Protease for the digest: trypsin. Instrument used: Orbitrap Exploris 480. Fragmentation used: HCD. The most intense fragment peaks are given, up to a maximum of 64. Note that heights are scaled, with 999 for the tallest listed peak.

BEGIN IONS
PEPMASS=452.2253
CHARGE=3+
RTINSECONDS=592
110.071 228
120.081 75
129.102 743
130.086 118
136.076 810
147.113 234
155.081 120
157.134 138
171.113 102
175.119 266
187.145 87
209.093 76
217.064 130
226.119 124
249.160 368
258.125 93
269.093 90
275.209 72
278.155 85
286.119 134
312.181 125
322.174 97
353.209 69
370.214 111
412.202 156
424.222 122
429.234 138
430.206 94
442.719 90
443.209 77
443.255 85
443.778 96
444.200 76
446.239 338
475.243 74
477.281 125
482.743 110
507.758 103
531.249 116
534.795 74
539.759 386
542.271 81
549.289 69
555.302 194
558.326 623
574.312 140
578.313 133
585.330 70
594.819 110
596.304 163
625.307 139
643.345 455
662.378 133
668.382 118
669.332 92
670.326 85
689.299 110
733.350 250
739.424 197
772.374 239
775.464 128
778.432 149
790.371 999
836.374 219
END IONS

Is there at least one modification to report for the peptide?
Yes. On the peptide: oxidation on M6.

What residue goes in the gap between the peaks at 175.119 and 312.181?
The residue matching the gap of 137.062 is histidine (H), residue mass 137.059.

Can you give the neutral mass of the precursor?
The calculation (m/z − 1.00728) × 3 returns 1353.654 Da.

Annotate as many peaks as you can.
- y(1) +R, 175.119
- y(2) +H, 312.181
- y(4) +TE, 542.271
- y(5) +M[+15.9949], 689.299
- y(6) +F, 836.374
- y(7)++ +K, 482.743
- y(8)++ +N, 539.759
- y(9)++ +I, 596.304
- y(5)-CH4SO, 625.307
- y(6)-CH4SO, 772.374
- y(8)-CH4SO++, 507.758
- y(8)-NH3++, 531.249
- a(2), 249.160
- imm H, 110.071
- imm F, 120.081
- imm Y, 136.076

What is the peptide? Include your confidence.
YINKFM[+15.9949]TEHR
Match probability: 0.99
Also possible: none in contention

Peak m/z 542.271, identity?
m/z 542.271 represents y(4), namely the last 4 residues (TEHR), charge 1+.